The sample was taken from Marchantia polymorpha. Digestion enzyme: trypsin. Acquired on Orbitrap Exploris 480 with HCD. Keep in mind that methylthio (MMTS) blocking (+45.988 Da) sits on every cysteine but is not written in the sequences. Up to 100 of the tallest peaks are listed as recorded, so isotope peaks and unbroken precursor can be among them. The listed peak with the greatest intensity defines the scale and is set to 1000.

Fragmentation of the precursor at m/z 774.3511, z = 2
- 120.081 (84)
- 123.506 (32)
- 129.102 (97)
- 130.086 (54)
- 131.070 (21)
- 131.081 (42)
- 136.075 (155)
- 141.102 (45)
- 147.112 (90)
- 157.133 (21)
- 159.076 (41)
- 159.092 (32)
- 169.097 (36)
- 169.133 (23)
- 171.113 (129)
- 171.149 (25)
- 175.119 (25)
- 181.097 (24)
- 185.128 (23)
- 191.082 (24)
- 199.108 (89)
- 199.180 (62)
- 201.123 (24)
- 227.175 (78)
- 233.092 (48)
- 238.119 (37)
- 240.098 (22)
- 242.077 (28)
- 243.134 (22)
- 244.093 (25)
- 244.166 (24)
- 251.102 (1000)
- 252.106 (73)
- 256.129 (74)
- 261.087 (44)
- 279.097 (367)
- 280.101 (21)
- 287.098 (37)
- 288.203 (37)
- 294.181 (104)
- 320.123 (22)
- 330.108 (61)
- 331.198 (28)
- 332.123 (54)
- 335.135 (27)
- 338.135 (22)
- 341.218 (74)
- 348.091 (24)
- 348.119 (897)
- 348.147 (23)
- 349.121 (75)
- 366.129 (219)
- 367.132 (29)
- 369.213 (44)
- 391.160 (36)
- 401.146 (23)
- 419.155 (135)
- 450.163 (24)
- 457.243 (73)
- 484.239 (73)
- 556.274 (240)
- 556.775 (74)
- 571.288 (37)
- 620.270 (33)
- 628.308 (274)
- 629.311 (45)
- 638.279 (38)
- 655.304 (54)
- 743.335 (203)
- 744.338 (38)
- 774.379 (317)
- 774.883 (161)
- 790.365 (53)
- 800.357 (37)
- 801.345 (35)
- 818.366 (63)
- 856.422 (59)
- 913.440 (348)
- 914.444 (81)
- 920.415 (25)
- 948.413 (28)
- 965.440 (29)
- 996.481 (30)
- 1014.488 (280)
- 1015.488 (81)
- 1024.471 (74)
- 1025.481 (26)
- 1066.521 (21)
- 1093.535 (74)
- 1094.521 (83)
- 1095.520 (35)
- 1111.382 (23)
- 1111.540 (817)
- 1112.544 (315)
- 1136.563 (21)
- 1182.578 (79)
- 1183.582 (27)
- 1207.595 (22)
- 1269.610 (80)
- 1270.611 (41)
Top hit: DYSAPTGIDGNYFK
Assignment confidence: 0.99
Mods: none
Intensity explained: 79%
Backbone bonds with an ion: 12 of 13
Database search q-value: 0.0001
Order not fixed by the main ion series: D1-Y2
Matched peaks:
a2 251.102
b3-H2O 348.119
y10 1111.540
b2 279.097
y8 913.440
y10 M+1 1112.544
y9 1014.488
y5 628.308
y10++ 556.274
b3 366.129
y6 743.335
imm(Y) 136.075
b4-H2O 419.155
GI internal 171.113
y2 294.181
y1-H2O 129.102
y1 147.112
PT internal 199.108
imm(F) 120.081
y10-NH3 1094.521
y9 M+1 1015.488
y8 M+1 914.444
y12 1269.610
y11 1182.578
b3-H2O M+1 349.121
SAP internal 256.129
y10-H2O 1093.535
y10++ M+1 556.775
PTGID internal 484.239
a2 M+1 252.106
y3 457.243
y7 856.422
y1-NH3 130.086
y5 M+1 629.311
AP-CO internal 141.102
PTGI internal 369.213
b2-H2O 261.087
SA-CO internal 131.081
y12 M+1 1270.611
SA internal 159.076
y6 M+1 744.338
SAP-H2O internal 238.119
y4 571.288
DGN internal 287.098
AP internal 169.097
y10-NH3 M+1 1095.520
y9-H2O 996.481
b3 M+1 367.132
GNY internal 335.135
y11 M+1 1183.582
PT-H2O internal 181.097
DGNY internal 450.163
a3 338.135
b2 M+1 280.101